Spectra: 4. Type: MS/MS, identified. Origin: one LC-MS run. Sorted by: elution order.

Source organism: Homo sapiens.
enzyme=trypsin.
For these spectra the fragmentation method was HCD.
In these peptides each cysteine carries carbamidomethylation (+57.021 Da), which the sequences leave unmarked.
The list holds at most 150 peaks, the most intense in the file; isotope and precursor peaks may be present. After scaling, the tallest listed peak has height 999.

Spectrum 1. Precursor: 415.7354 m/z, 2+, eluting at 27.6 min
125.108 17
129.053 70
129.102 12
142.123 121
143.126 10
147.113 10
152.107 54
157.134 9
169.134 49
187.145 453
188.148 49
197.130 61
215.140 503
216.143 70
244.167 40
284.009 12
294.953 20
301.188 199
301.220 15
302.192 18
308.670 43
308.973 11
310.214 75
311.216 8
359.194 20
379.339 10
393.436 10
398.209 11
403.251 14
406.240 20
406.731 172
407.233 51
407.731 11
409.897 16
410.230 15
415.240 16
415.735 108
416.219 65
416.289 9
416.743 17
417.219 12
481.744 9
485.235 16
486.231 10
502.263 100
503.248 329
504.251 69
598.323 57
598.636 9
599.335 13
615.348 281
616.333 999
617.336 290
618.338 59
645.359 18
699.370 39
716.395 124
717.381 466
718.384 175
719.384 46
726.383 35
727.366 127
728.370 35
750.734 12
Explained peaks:
y1+ +K: 147.113
y2+ +P: 244.167
y3+ +G: 301.188
y5+ +SN[+0.9840]: 503.248
y6+ +I: 616.333
y6++: 308.670
y7+ +T: 717.381
y7++: 359.194
b2+ +LT: 215.140
y1-H2O+: 129.102
y5-H2O+: 485.235
y6-H2O+: 598.323
y7-H2O+: 699.370
b2-H2O+: 197.130
b3-H2O+: 310.214
a2+: 187.145
precursor-H2O++: 406.731
precursor++: 415.735
a2+ iso1: 188.148
b2+ iso1: 216.143
y3+ iso1: 302.192
b3-H2O+ iso1: 311.216
precursor-H2O++ iso1: 407.233
precursor-H2O++ iso2: 407.731
y5+ iso1: 504.251
y6+ iso1: 617.336
y6+ iso2: 618.338
y7+ iso1: 718.384
y7+ iso2: 719.384
Assignment: LTISN[+0.9840]GPK
Confidence: 99%
Theoretical neutral mass: 829.4545 Da | Explained intensity: 76% | Order not shown by the fragments: S4-N5

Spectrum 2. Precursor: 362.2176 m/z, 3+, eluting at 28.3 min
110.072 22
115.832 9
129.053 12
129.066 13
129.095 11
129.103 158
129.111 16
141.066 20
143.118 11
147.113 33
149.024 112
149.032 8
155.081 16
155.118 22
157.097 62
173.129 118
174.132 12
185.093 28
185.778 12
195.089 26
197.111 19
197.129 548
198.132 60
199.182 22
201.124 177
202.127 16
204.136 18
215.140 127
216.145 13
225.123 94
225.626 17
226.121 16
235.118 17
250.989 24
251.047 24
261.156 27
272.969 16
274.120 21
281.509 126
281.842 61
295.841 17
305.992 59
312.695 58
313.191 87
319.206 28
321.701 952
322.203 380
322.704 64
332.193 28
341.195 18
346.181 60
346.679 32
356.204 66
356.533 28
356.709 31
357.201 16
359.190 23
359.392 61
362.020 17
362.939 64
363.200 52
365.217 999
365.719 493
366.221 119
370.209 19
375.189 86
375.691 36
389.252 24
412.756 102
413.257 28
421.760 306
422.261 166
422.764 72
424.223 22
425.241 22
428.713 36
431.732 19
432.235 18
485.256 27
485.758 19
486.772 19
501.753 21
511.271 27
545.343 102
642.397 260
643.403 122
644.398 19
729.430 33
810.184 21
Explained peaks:
y1+ +K: 147.113
y2+ +N: 261.156
y3+ +K: 389.252
y5+ +GV: 545.343
y6+ +P: 642.397
y6++: 321.701
y7+ +S: 729.430
y7++: 365.217
y8++ +L: 421.760
y8+++: 281.509
y9+++ +L: 319.206
y1-H2O+: 129.103
y6-NH3++: 313.191
y8-H2O++: 412.756
b2-H2O+: 225.123
b4-H2O+: 425.241
a2+: 215.140
internal-PG: 155.081
internal-GV: 157.097
internal-LS-CO: 173.129
internal-SP: 185.093
internal-LS: 201.124
internal-LS-CO iso1: 174.132
internal-LS iso1: 202.127
a2+ iso1: 216.145
y8+++ iso1: 281.842
y6++ iso1: 322.203
y6++ iso2: 322.704
y7++ iso1: 365.719
y7++ iso2: 366.221
y8-H2O++ iso1: 413.257
y8++ iso1: 422.261
y8++ iso2: 422.764
y6+ iso1: 643.403
Assignment: ELLSPGVKNK
Confidence: 99%
Theoretical neutral mass: 1083.6288 Da | Explained intensity: 72% | Order not shown by the fragments: G6-V7

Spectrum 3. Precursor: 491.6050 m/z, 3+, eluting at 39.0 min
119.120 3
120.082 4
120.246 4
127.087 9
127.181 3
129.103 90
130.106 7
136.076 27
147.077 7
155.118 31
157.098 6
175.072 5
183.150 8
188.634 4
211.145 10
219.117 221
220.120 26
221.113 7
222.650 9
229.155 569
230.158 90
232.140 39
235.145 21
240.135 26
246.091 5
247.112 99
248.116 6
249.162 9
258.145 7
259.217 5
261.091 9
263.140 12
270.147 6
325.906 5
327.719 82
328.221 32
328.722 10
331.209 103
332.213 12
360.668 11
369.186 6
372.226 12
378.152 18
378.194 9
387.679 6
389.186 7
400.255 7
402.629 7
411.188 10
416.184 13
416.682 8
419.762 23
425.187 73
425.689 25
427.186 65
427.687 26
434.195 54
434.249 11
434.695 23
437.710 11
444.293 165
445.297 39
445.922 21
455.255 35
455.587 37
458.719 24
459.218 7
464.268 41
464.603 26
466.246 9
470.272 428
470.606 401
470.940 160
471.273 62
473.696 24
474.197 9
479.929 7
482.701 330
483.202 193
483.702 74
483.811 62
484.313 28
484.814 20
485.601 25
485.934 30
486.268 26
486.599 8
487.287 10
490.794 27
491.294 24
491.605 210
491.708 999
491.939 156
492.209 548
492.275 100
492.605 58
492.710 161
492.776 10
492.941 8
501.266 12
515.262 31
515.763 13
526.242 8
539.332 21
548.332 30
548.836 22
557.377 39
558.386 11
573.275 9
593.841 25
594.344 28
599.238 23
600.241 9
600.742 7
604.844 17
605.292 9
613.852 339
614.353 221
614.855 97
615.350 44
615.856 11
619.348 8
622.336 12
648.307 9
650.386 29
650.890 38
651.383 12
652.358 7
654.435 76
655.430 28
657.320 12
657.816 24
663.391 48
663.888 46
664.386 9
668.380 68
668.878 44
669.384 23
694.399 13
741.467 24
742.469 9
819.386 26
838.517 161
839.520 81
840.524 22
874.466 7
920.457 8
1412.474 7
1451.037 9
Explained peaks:
y2+ +GR: 232.140
y3+ +V: 331.209
y4+ +L: 444.293
y4++: 222.650
y5+ +L: 557.377
y6+ +P: 654.435
y6++: 327.719
y7+ +S: 741.467
y8+ +P: 838.517
y8++: 419.762
y9++ +K: 483.811
y10++ +E: 548.332
y11++ +M: 613.852
y12++ +V: 663.391
b2+ +M[+15.9949]V: 247.112
b3+ +M: 378.152
b7+: 819.386
b8++ +P: 458.719
b9++ +L: 515.262
y10-H2O++: 539.332
y11-H2O++: 604.844
a2+: 219.117
precursor-CH4SO+++: 470.272
precursor-H2O+++: 485.601
precursor-NH3+++: 485.934
precursor+++: 491.605
internal-VG-CO: 129.103
internal-VG: 157.098
internal-PL-CO: 183.150
internal-PL: 211.145
internal-EK-H2O: 240.135
internal-EK: 258.145
internal-ME: 261.091
internal-MEK: 389.186
internal-VG-CO iso1: 130.106
a2+ iso1: 220.120
b2+ iso1: 248.116
y6++ iso1: 328.221
y6++ iso2: 328.722
y3+ iso1: 332.213
y4+ iso1: 445.297
b8++ iso1: 459.218
precursor-CH4SO+++ iso1: 470.606
precursor-CH4SO+++ iso2: 470.940
precursor-CH4SO+++ iso3: 471.273
y9++ iso1: 484.313
y9++ iso2: 484.814
precursor-NH3+++ iso1: 486.268
precursor-NH3+++ iso2: 486.599
precursor+++ iso1: 491.939
precursor+++ iso2: 492.275
precursor+++ iso3: 492.605
b9++ iso1: 515.763
y10++ iso1: 548.836
y5+ iso1: 558.386
y11++ iso1: 614.353
y11++ iso2: 614.855
y12++ iso1: 663.888
y12++ iso2: 664.386
y7+ iso1: 742.469
y8+ iso1: 839.520
y8+ iso2: 840.524
Assignment: M[+15.9949]VMEKPSPLLVGR
Confidence: 99%
Theoretical neutral mass: 1471.7891 Da | Explained intensity: 49% | Order not shown by the fragments: G12-R13

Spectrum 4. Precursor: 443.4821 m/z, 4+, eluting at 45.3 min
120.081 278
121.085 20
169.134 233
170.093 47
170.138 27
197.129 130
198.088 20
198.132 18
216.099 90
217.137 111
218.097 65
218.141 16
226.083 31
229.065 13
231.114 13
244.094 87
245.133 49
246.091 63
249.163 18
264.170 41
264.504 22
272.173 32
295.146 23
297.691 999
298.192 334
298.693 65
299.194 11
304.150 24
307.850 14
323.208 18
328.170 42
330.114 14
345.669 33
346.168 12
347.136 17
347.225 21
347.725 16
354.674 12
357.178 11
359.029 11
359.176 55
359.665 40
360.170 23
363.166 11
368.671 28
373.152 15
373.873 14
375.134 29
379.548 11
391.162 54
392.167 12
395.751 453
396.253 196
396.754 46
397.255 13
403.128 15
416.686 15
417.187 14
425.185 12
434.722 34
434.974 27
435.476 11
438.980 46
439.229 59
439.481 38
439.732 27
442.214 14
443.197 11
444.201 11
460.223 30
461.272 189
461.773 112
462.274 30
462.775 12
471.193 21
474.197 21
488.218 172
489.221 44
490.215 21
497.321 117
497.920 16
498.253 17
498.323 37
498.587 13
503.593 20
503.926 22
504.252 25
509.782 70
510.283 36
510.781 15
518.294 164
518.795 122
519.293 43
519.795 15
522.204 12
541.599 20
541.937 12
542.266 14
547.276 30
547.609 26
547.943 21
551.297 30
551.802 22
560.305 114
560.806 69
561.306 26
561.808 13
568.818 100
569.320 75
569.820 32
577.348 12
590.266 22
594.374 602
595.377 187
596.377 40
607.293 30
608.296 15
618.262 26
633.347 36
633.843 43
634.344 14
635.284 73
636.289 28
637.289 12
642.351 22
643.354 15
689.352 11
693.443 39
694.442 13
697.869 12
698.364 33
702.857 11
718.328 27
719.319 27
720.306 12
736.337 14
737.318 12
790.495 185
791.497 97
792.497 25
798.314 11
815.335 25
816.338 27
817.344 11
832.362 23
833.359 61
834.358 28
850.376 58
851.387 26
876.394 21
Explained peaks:
y2+ +PR: 272.173
y4+ +PK: 497.321
y4++: 249.163
y5+ +P: 594.374
y5++: 297.691
y6+ +V: 693.443
y6++: 347.225
y7+ +P: 790.495
y7++: 395.751
y7+++: 264.170
y8++ +M: 461.272
y8+++: 307.850
y9++ +N: 518.294
y10++ +T: 568.818
y10+++: 379.548
y11++ +F: 642.351
b2+ +LM: 245.133
b3+ +N: 359.176
b4+ +E: 488.218
b5+ +F: 635.284
b6+ +T: 736.337
b7+ +N: 850.376
y5-NH3+: 577.348
y9-NH3++: 509.782
y10-NH3++: 560.305
y11-H2O++: 633.347
y11-NH3++: 633.843
y12-H2O++: 697.869
y12-NH3++: 698.364
b4-NH3+: 471.193
b5-NH3+: 618.262
b6-H2O+: 718.328
b7-H2O+: 832.362
b7-NH3+: 833.359
a2+: 217.137
a4+: 460.223
a5+: 607.293
precursor-H2O++++: 438.980
precursor-NH3++++: 439.229
internal-PV-CO: 169.134
internal-PV: 197.129
internal-TN-H2O: 198.088
internal-TN: 216.099
internal-MN-CO: 218.097
internal-NE-H2O: 226.083
internal-NE: 244.094
internal-MN: 246.091
internal-PPK: 323.208
internal-MPV: 328.170
internal-TNM: 347.136
internal-FTN: 363.166
internal-NEF-H2O: 373.152
internal-MNE: 375.134
internal-NEF: 391.162
internal-NMPV: 442.214
internal-MNEF: 522.204
Imm-F: 120.081
Imm-F iso1: 121.085
internal-PV-CO iso1: 170.138
internal-PV iso1: 198.132
a2+ iso1: 218.141
y7+++ iso1: 264.504
y5++ iso1: 298.192
y5++ iso2: 298.693
y5++ iso3: 299.194
y6++ iso1: 347.725
internal-NEF iso1: 392.167
y7++ iso1: 396.253
y7++ iso2: 396.754
y7++ iso3: 397.255
precursor-NH3++++ iso1: 439.481
precursor-NH3++++ iso2: 439.732
y8++ iso1: 461.773
y8++ iso2: 462.274
y8++ iso3: 462.775
b4+ iso1: 489.221
y4+ iso1: 498.323
y9-NH3++ iso1: 510.283
y9-NH3++ iso2: 510.781
y9++ iso1: 518.795
y9++ iso2: 519.293
y9++ iso3: 519.795
y10-NH3++ iso1: 560.806
y10-NH3++ iso2: 561.306
y10-NH3++ iso3: 561.808
y10++ iso1: 569.320
y10++ iso2: 569.820
y5+ iso1: 595.377
y5+ iso2: 596.377
a5+ iso1: 608.296
y11-NH3++ iso1: 634.344
b5+ iso1: 636.289
b5+ iso2: 637.289
y6+ iso1: 694.442
y7+ iso1: 791.497
y7+ iso2: 792.497
b7-NH3+ iso1: 834.358
b7+ iso1: 851.387
Assignment: LMNEFTNMPVPPKPR
Confidence: 99%
Theoretical neutral mass: 1769.8957 Da | Explained intensity: 88% | Order not shown by the fragments: L1-M2, P12-K13, P14-R15